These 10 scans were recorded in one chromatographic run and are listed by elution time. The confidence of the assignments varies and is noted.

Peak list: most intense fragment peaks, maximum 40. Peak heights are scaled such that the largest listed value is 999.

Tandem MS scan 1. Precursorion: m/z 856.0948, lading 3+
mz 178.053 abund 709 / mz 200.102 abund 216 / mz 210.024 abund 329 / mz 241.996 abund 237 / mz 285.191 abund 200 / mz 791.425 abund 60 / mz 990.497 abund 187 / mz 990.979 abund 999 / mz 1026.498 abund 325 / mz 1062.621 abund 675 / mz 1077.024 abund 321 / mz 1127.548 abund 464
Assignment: AGAITTAPNESSGDLKFDGN[Deamidated]KVSGTK
ID confidence: 50%
Also possible: anything else, probability 50%
Marked peaks:
mz 178.053 abund 709 [unassigned] / mz 200.102 abund 216 [b3] / mz 210.024 abund 329 [unassigned] / mz 241.996 abund 237 [unassigned] / mz 285.191 abund 200 [unassigned] / mz 791.425 abund 60 [y8] / mz 990.497 abund 187 [unassigned] / mz 990.979 abund 999 [y19++] / mz 1026.498 abund 325 [y20++] / mz 1062.621 abund 675 [unassigned] / mz 1077.024 abund 321 [y21++] / mz 1127.548 abund 464 [y22++]

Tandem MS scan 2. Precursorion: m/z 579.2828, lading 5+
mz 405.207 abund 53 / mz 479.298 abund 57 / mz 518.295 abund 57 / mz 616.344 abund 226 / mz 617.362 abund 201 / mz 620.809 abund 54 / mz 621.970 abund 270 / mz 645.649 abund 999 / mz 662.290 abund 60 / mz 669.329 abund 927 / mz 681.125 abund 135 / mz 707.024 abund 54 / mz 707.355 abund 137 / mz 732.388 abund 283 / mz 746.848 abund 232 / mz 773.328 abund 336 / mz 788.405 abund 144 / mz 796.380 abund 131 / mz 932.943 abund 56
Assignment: LGAQDC[Carbamidomethyl]QLAAGSKVHDC[Carbamidomethyl]YGKDVITER via the M+1 peak
ID confidence: 90%
Modifications: carbamidomethylation on C6 and carbamidomethylation on C17; Protein match: CTP synthase (pyrG, Q88MG1)
Marked peaks:
mz 405.207 abund 53 [y3] / mz 479.298 abund 57 [unassigned] / mz 518.295 abund 57 [y4] / mz 616.344 abund 226 [unassigned] / mz 617.362 abund 201 [y5] / mz 620.809 abund 54 [y10++] / mz 621.970 abund 270 [y16+++] / mz 645.649 abund 999 [y17+++] / mz 662.290 abund 60 [unassigned] / mz 669.329 abund 927 [y18+++] / mz 681.125 abund 135 [unassigned] / mz 707.024 abund 54 [y19+++] / mz 707.355 abund 137 [y19+++ iso1] / mz 732.388 abund 283 [y6] / mz 746.848 abund 232 [y12++] / mz 773.328 abund 336 [b7] / mz 788.405 abund 144 [unassigned] / mz 796.380 abund 131 [y13++] / mz 932.943 abund 56 [unassigned]

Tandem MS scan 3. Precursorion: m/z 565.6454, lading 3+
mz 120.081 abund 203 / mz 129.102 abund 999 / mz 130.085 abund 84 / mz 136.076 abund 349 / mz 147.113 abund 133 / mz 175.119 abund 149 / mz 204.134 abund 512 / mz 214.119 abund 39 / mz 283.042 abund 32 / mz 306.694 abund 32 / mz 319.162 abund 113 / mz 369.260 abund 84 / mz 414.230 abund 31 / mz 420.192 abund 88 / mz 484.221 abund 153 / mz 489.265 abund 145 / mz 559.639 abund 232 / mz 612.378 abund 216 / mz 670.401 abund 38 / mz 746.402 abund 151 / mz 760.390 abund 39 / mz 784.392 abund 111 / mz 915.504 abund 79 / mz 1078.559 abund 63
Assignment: VRIPFGSGTYKGLN[Deamidated]GK
ID confidence: 99%
Modifications: deamidation on N14; Protein match: Protein OrfX2/OrfX3/P47 domain-containing protein (PP_2006, Q88LC9)
Marked peaks:
mz 120.081 abund 203 [b2-NH3++] / mz 129.102 abund 999 [y1-H2O] / mz 130.085 abund 84 [y1-NH3] / mz 136.076 abund 349 [imm(Y)] / mz 147.113 abund 133 [y1] / mz 175.119 abund 149 [unassigned] / mz 204.134 abund 512 [y2] / mz 214.119 abund 39 [unassigned] / mz 283.042 abund 32 [unassigned] / mz 306.694 abund 32 [unassigned] / mz 319.162 abund 113 [y3] / mz 369.260 abund 84 [b3] / mz 414.230 abund 31 [unassigned] / mz 420.192 abund 88 [unassigned] / mz 484.221 abund 153 [unassigned] / mz 489.265 abund 145 [y5] / mz 559.639 abund 232 [p-H2O+++] / mz 612.378 abund 216 [unassigned] / mz 670.401 abund 38 [b6] / mz 746.402 abund 151 [b14++] / mz 760.390 abund 39 [unassigned] / mz 784.392 abund 111 [unassigned] / mz 915.504 abund 79 [b9] / mz 1078.559 abund 63 [b10]

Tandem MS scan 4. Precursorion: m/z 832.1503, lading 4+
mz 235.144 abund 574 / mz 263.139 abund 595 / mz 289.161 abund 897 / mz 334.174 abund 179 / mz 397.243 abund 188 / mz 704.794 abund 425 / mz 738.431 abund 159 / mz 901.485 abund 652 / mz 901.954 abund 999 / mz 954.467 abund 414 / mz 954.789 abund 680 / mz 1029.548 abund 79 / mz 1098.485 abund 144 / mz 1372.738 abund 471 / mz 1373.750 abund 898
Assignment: VYAEPGFNDHRENPEDPVEVQYAQVHGVK via the M+2 peak
ID confidence: 85%
Also possible: anything else, probability 15%
Modifications: none; Protein match: gamma-glutamyl-gamma-aminobutyrate hydrolase (PP_3598, Q88GW9)
Marked peaks:
mz 235.144 abund 574 [a2] / mz 263.139 abund 595 [b2] / mz 289.161 abund 897 [unassigned] / mz 334.174 abund 179 [b3] / mz 397.243 abund 188 [unassigned] / mz 704.794 abund 425 [unassigned] / mz 738.431 abund 159 [y7] / mz 901.485 abund 652 [y8] / mz 901.954 abund 999 [unassigned] / mz 954.467 abund 414 [y25+++] / mz 954.789 abund 680 [unassigned] / mz 1029.548 abund 79 [y9] / mz 1098.485 abund 144 [b19++] / mz 1372.738 abund 471 [unassigned] / mz 1373.750 abund 898 [unassigned]

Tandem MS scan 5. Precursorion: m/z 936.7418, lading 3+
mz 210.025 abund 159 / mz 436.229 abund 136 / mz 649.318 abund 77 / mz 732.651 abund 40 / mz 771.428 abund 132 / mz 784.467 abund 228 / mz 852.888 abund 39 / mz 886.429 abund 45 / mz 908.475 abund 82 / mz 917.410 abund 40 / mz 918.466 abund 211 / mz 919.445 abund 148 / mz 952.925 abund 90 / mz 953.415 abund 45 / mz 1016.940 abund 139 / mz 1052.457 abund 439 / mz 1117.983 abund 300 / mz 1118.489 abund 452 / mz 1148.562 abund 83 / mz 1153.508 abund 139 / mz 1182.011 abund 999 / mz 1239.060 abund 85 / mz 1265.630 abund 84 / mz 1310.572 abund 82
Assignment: GMGSLGAMAQAQ[Deamidated]GSSDRYFQDSSAGAEK
ID confidence: 40%
Also possible: GMGSLGAMAQAQGSSDRYFQ[Deamidated]DSSAGAEK, probability 30%; GMGSLGAMAQ[Deamidated]AQGSSDRYFQDSSAGAEK, probability 10%; anything else, probability 20%
Localization is not certain.
Protein match: Inosine-5'-monophosphate dehydrogenase (guaB, Q88P22)
Marked peaks, taking the likeliest candidate:
mz 210.025 abund 159 [unassigned] / mz 436.229 abund 136 [unassigned] / mz 649.318 abund 77 [y7] / mz 732.651 abund 40 [unassigned] / mz 771.428 abund 132 [unassigned] / mz 784.467 abund 228 [unassigned] / mz 852.888 abund 39 [y16++] / mz 886.429 abund 45 [unassigned] / mz 908.475 abund 82 [unassigned] / mz 917.410 abund 40 [y17++] / mz 918.466 abund 211 [unassigned] / mz 919.445 abund 148 [unassigned] / mz 952.925 abund 90 [y18++] / mz 953.415 abund 45 [unassigned] / mz 1016.940 abund 139 [y19++] / mz 1052.457 abund 439 [y20++] / mz 1117.983 abund 300 [y21++] / mz 1118.489 abund 452 [y21++ iso1] / mz 1148.562 abund 83 [unassigned] / mz 1153.508 abund 139 [y22++] / mz 1182.011 abund 999 [y23++] / mz 1239.060 abund 85 [unassigned] / mz 1265.630 abund 84 [unassigned] / mz 1310.572 abund 82 [y26++]

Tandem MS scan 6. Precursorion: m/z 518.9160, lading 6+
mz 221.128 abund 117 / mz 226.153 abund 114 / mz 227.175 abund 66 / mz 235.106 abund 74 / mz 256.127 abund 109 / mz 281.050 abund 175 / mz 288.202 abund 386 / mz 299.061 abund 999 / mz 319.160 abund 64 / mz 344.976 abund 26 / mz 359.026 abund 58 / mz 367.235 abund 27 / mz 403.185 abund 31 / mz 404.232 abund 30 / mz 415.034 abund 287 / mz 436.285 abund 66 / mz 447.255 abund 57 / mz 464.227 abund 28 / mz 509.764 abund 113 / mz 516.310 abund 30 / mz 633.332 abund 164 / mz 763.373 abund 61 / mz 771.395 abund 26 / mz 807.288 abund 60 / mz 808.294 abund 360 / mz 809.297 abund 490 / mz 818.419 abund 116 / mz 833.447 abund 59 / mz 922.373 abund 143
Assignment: TATFMPKPLYGDN[Deamidated]GSGMHVHMSIWKDGK via the M+2 peak
ID confidence: 55%
Also possible: anything else, probability 45%
Marked peaks:
mz 221.128 abund 117 [unassigned] / mz 226.153 abund 114 [unassigned] / mz 227.175 abund 66 [unassigned] / mz 235.106 abund 74 [unassigned] / mz 256.127 abund 109 [b3-H2O] / mz 281.050 abund 175 [unassigned] / mz 288.202 abund 386 [unassigned] / mz 299.061 abund 999 [unassigned] / mz 319.160 abund 64 [y3] / mz 344.976 abund 26 [unassigned] / mz 359.026 abund 58 [unassigned] / mz 367.235 abund 27 [unassigned] / mz 403.185 abund 31 [unassigned] / mz 404.232 abund 30 [unassigned] / mz 415.034 abund 287 [unassigned] / mz 436.285 abund 66 [unassigned] / mz 447.255 abund 57 [y4] / mz 464.227 abund 28 [unassigned] / mz 509.764 abund 113 [unassigned] / mz 516.310 abund 30 [unassigned] / mz 633.332 abund 164 [y5] / mz 763.373 abund 61 [y13++] / mz 771.395 abund 26 [unassigned] / mz 807.288 abund 60 [unassigned] / mz 808.294 abund 360 [unassigned] / mz 809.297 abund 490 [unassigned] / mz 818.419 abund 116 [unassigned] / mz 833.447 abund 59 [y7] / mz 922.373 abund 143 [unassigned]

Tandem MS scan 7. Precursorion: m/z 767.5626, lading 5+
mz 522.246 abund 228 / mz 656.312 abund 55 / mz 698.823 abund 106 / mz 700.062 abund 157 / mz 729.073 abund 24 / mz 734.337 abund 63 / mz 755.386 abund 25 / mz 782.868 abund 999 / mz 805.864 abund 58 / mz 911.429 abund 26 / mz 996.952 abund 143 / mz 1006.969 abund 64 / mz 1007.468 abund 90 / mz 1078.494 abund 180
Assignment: GVRPDMVTDQTSAHDPLN[Deamidated]GYLPAGWTWEQYRDR via the M+1 peak
ID confidence: 90%
Modifications: deamidation on N18; Protein match: Urocanate hydratase (hutU, Q88CZ6)
Marked peaks:
mz 522.246 abund 228 [y12+++] / mz 656.312 abund 55 [b6] / mz 698.823 abund 106 [y10++] / mz 700.062 abund 157 [unassigned] / mz 729.073 abund 24 [unassigned] / mz 734.337 abund 63 [y11++] / mz 755.386 abund 25 [b7] / mz 782.868 abund 999 [y12++] / mz 805.864 abund 58 [b15++] / mz 911.429 abund 26 [unassigned] / mz 996.952 abund 143 [b19++] / mz 1006.969 abund 64 [y16++] / mz 1007.468 abund 90 [y16++ iso1] / mz 1078.494 abund 180 [b20++]

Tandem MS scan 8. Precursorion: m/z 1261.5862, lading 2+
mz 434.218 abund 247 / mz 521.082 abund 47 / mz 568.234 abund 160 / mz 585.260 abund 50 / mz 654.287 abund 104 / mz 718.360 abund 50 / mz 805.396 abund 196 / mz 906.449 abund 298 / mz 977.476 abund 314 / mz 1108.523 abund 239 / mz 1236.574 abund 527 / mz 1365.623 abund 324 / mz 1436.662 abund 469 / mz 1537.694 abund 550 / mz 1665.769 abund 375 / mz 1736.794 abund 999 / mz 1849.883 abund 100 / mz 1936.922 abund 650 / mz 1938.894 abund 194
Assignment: NANDGISIAQTAEGAMATSGNIMQR via the M+1 peak
ID confidence: 90%
Modifications: none; Protein match: Flagellin (fliC, Q88ES5)
Marked peaks:
mz 434.218 abund 247 [y3] / mz 521.082 abund 47 [unassigned] / mz 568.234 abund 160 [b6-NH3] / mz 585.260 abund 50 [b6] / mz 654.287 abund 104 [b7-H2O] / mz 718.360 abund 50 [y6] / mz 805.396 abund 196 [y7] / mz 906.449 abund 298 [y8] / mz 977.476 abund 314 [y9] / mz 1108.523 abund 239 [y10] / mz 1236.574 abund 527 [y12] / mz 1365.623 abund 324 [y13] / mz 1436.662 abund 469 [y14] / mz 1537.694 abund 550 [y15] / mz 1665.769 abund 375 [y16] / mz 1736.794 abund 999 [y17] / mz 1849.883 abund 100 [y18] / mz 1936.922 abund 650 [y19] / mz 1938.894 abund 194 [unassigned]

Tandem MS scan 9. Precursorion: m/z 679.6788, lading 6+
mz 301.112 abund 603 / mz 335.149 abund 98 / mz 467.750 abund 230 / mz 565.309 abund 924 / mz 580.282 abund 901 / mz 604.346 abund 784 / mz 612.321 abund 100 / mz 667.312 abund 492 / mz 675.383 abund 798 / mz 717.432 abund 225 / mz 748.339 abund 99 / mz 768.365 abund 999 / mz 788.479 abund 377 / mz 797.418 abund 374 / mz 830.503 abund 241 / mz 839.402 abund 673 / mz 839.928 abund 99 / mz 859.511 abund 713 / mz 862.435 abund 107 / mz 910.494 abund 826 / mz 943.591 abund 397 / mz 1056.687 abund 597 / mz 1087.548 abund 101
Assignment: TVVDGIAHIHASFNNTIVTITDRQGNALSWATSGGSGFR via the M+2 peak
ID confidence: 25%
Also possible: TVVDGIAHIHASFNN[Deamidated]TIVTITDRQGNALSWATSGGSGFR via the M+1 peak, probability 10%; TVVDGIAHIHASFNNTIVTITDRQGN[Deamidated]ALSWATSGGSGFR via the M+1 peak, probability 10%; TVVDGIAHIHASFN[Deamidated]NTIVTITDRQGNALSWATSGGSGFR via the M+1 peak, probability 10%; anything else, probability 45%
The extra dalton could be deamidation or an isotope peak.
Marked peaks, taking the likeliest candidate:
mz 301.112 abund 603 [unassigned] / mz 335.149 abund 98 [unassigned] / mz 467.750 abund 230 [unassigned] / mz 565.309 abund 924 [unassigned] / mz 580.282 abund 901 [y6] / mz 604.346 abund 784 [unassigned] / mz 612.321 abund 100 [unassigned] / mz 667.312 abund 492 [y7] / mz 675.383 abund 798 [unassigned] / mz 717.432 abund 225 [unassigned] / mz 748.339 abund 99 [unassigned] / mz 768.365 abund 999 [y8] / mz 788.479 abund 377 [unassigned] / mz 797.418 abund 374 [unassigned] / mz 830.503 abund 241 [unassigned] / mz 839.402 abund 673 [y9] / mz 839.928 abund 99 [unassigned] / mz 859.511 abund 713 [unassigned] / mz 862.435 abund 107 [unassigned] / mz 910.494 abund 826 [unassigned] / mz 943.591 abund 397 [unassigned] / mz 1056.687 abund 597 [unassigned] / mz 1087.548 abund 101 [unassigned]

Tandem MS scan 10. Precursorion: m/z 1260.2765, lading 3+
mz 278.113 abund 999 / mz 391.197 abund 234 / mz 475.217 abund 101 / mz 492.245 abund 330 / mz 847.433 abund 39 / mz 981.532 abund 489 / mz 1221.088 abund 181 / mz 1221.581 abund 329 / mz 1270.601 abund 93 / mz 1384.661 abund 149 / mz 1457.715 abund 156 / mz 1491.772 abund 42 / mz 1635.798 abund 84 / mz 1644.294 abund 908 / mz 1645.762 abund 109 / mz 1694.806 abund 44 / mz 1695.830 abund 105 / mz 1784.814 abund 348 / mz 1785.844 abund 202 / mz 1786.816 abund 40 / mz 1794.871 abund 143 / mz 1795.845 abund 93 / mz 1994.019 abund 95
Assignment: YNITPEFFVQVGAFEQNPSNLETGN[Deamidated]GFKLSGSGTK
ID confidence: 55%
Also possible: anything else, probability 45%
Marked peaks:
mz 278.113 abund 999 [b2] / mz 391.197 abund 234 [b3] / mz 475.217 abund 101 [b4-NH3] / mz 492.245 abund 330 [b4] / mz 847.433 abund 39 [unassigned] / mz 981.532 abund 489 [y10] / mz 1221.088 abund 181 [y24++] / mz 1221.581 abund 329 [b10-H2O] / mz 1270.601 abund 93 [y25++] / mz 1384.661 abund 149 [unassigned] / mz 1457.715 abund 156 [y28++] / mz 1491.772 abund 42 [unassigned] / mz 1635.798 abund 84 [y31-NH3++] / mz 1644.294 abund 908 [y31++] / mz 1645.762 abund 109 [unassigned] / mz 1694.806 abund 44 [y32++] / mz 1695.830 abund 105 [unassigned] / mz 1784.814 abund 348 [unassigned] / mz 1785.844 abund 202 [unassigned] / mz 1786.816 abund 40 [unassigned] / mz 1794.871 abund 143 [y18] / mz 1795.845 abund 93 [unassigned] / mz 1994.019 abund 95 [unassigned]

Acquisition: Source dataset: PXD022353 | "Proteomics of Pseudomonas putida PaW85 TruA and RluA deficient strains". organism=Pseudomonas putida KT2440. The sample: strain: PaW85 (KT2440 isogenic); material: whole cells; genotype: rluA deletion; medium: M9 glucose + casamino acids; time: mid-log phase. Proteins were subjected to digestion with trypsin. The experiment used LTQ Orbitrap XL as its mass spectrometer.